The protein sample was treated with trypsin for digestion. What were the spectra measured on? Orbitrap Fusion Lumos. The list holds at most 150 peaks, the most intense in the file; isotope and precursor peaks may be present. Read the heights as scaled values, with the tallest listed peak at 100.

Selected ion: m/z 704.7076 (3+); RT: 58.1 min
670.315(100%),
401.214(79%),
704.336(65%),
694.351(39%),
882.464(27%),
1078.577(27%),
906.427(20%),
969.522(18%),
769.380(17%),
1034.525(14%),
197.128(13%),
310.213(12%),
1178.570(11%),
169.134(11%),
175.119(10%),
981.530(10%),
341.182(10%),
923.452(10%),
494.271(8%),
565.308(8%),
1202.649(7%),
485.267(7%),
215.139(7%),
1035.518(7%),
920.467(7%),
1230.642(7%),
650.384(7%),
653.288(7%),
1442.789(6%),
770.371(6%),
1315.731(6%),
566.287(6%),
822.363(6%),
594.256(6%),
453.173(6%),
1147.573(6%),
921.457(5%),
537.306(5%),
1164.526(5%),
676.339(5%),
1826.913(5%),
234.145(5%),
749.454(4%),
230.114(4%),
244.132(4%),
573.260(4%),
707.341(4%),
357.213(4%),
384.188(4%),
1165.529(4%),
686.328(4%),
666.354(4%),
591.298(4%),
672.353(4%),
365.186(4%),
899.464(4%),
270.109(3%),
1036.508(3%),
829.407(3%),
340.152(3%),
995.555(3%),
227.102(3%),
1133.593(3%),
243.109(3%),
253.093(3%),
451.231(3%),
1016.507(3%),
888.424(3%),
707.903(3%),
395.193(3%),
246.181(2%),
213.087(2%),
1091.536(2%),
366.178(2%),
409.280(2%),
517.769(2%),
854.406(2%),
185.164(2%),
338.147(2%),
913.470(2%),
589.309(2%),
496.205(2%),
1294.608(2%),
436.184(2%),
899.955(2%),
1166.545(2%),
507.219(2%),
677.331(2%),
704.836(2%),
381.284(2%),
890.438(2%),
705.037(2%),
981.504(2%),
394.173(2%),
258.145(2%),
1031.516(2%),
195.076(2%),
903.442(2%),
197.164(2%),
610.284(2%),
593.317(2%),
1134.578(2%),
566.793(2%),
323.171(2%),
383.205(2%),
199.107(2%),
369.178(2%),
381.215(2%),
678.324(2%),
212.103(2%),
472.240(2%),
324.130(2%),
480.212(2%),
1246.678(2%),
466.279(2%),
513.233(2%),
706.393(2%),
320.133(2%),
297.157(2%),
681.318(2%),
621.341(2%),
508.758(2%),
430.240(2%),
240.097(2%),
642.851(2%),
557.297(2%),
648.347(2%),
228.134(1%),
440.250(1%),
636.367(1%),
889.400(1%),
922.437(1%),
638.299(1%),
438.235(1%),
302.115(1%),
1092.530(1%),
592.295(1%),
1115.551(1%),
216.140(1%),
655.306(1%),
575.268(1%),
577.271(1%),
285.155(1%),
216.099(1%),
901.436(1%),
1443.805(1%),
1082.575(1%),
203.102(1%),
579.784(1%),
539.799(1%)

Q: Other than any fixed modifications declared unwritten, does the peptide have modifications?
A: None to report.

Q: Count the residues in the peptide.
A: Its length is 19 residues.

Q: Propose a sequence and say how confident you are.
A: KLDHAEPDKPVLVPGDPER (confidence 99%)

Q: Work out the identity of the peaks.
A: 169.134 = internal PV-CO, 175.119 = y1+, 197.128 = internal PV, 199.107 = internal EP-CO, 213.087 = internal PD, 227.102 = internal EP, 253.093 = internal DH, 270.109 = internal PGD, 310.213 = internal PVL, 320.133 = internal HAE-H2O, 324.130 = internal DHA, 338.147 = internal HAE, 341.182 = internal PDK, 357.213 = b3+, 366.178 = internal LDH, 369.178 = internal VPGD, 383.205 = y3-H2O+, 384.188 = y3-NH3+, 401.214 = y3+, 409.280 = internal PVLV, 438.235 = internal PDKP, 440.250 = internal DKPV, 453.173 = internal DHAE, 466.279 = a4+, 494.271 = b4+, 496.205 = internal PGDPE, 508.758 = b9-H2O++, 517.769 = b9++, 539.799 = y10++, 565.308 = b5+, 566.287 = b10++, 566.793 = b10++ isotope, 573.260 = y5+, 650.384 = internal PDKPVL, 653.288 = y6-NH3+, 666.354 = a6+, 670.315 = y6+, 676.339 = b6-H2O+, 677.331 = b6-NH3+, 694.351 = b6+, 769.380 = y7+, 882.464 = y8+, 888.424 = b8-H2O+, 889.400 = b8-NH3+, 906.427 = b8+, 981.530 = y9+, 1016.507 = b9-H2O+, 1034.525 = b9+, 1078.577 = y10+, 1202.649 = a11+, 1230.642 = b11+, 1442.789 = b13+, 1443.805 = b13+ isotope